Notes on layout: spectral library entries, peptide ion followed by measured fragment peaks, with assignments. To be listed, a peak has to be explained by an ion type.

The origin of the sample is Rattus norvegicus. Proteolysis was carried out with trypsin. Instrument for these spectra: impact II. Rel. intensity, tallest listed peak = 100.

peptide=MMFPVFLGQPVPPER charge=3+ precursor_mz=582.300
197.13 13 internal PV
235.09 21 a2
263.08 14 b2
344.19 29 internal FPV
384.19 12 y3-NH3
401.22 16 y3
480.26 12 y4-H2O
481.24 9 y4-NH3
498.27 64 y4
597.34 12 y5
694.38 100 y6
753.34 12 b6
822.43 10 y7
862.43 12 y8-NH3
How sure: very high, 99%

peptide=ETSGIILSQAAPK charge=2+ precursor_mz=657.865
244.17 65 y2
315.21 19 y3
357.14 34 b4-H2O
358.17 19 internal SQAA
375.15 14 b4
386.24 27 y4
470.22 34 b5-H2O
584.34 25 y12-H2O 2+
601.32 52 b6
714.41 51 b7
827.49 100 y8
940.57 17 y9
997.60 24 y10
1084.63 35 y11
How sure: very high, 99%

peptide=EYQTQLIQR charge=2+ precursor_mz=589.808
175.12 45 y1
265.11 26 a2
275.10 40 b2-H2O
355.23 23 internal QLI
403.16 26 b3-H2O
416.26 55 y3
529.34 77 y4
657.40 89 y5
758.45 93 y6
869.49 47 y7-NH3
886.51 100 y7
How sure: very high, 99%